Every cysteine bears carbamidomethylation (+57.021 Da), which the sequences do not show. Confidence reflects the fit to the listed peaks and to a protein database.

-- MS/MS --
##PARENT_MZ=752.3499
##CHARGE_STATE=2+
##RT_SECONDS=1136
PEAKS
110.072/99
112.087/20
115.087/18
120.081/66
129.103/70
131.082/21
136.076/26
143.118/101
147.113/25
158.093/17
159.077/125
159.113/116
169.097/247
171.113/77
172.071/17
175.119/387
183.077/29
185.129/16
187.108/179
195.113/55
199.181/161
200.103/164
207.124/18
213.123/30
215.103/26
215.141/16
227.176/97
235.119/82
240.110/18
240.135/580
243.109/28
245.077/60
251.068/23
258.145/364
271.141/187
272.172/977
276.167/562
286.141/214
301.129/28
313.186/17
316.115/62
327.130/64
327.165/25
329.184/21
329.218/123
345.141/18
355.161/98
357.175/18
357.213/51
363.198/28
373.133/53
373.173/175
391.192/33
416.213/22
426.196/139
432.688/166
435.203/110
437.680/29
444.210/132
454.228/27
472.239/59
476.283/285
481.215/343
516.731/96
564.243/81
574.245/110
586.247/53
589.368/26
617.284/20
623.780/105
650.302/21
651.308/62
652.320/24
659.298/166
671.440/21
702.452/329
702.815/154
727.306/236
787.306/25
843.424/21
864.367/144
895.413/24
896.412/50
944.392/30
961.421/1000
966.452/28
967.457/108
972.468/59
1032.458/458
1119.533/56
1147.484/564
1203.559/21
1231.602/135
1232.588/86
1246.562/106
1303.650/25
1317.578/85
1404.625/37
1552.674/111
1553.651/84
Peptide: VSAVDAPHYEMER - 99%
Elemental formula: C64H98N18O22S
Precursor mass error: +1.9 ppm
Explained intensity: 59%
Residues whose order the peaks leave open: M11-E12
Peak annotations: 961.421 is y7+; 240.135 is b3-H2O+; 1147.484 is y9+; 1032.458 is y8+; 175.119 is y1+; 258.145 is b3+; 481.215 is y7++; 169.097 is b2-H2O+; 727.306 is y5+; 286.141 is int AVD; 187.108 is b2+; 373.173 is int SAVD; 432.688 is y6++; 659.298 is y11++; 702.815 is y12++; 864.367 is y6+; 159.077 is int SA; 329.218 is a4+; 159.113 is a2+; 435.203 is y3+; 574.245 is y9++; 1246.562 is y10+; 623.780 is y10++; 143.118 is int AV-CO; 110.072 is imm H; 516.731 is y8++; 1317.578 is y11+; 235.119 is int PH; 564.243 is y4+; 171.113 is int AV; 472.239 is b5+; 357.213 is b4+; 1404.625 is y12+; 944.392 is y7-NH3+; 301.129 is int HY; 454.228 is b5-H2O+; 136.076 is imm Y; 215.103 is int VD; 787.306 is int PHYEME; 131.082 is int SA-CO; 112.087 is imm R-NH3; 357.175 is int AVDA; 207.124 is int PH-CO; 158.093 is y1-NH3+

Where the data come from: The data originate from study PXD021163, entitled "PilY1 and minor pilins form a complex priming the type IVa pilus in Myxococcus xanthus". Species sampled: Myxococcus xanthus DK 1622. The sample: strain: DK1622 derivative. Cleavage enzyme: trypsin. MS instrument: Q Exactive.